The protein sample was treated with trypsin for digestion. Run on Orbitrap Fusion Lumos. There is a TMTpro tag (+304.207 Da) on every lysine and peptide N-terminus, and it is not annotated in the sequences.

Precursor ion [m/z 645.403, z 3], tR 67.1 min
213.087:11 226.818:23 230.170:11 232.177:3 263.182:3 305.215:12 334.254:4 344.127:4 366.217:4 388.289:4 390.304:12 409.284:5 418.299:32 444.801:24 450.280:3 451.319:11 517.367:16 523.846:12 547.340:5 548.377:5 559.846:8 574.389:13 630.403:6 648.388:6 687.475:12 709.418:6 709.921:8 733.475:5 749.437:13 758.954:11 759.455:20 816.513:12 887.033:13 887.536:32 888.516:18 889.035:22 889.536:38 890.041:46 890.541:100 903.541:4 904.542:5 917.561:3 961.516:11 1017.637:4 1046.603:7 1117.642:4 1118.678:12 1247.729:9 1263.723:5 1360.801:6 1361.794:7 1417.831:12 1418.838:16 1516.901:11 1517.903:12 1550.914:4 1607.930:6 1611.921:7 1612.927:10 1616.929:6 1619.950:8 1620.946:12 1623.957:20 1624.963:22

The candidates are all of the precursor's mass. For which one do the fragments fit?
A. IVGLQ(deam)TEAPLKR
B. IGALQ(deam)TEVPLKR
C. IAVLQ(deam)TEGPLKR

A. b and y ions matched: 19 for A, 6 for B and 5 for C.

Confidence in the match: 99%
Matched peaks: 418.299: b1; 444.801: y5++; 517.367: b2; 1418.838: y10 13C; 574.389: b3; 1417.831: y10; 305.215: cleaved tag; 687.475: b4; 1517.903: y11 13C; 390.304: a1; 1118.678: y7; 816.513: b5; 1516.901: y11; 758.954: y11++; 1247.729: y8; 709.921: y10++ 13C; 559.846: y7++; 1361.794: y9 13C; 1046.603: b7; 709.418: y10++; 1360.801: y9; 409.284: y4++; 1017.637: y6; 1117.642: b8; 917.561: b6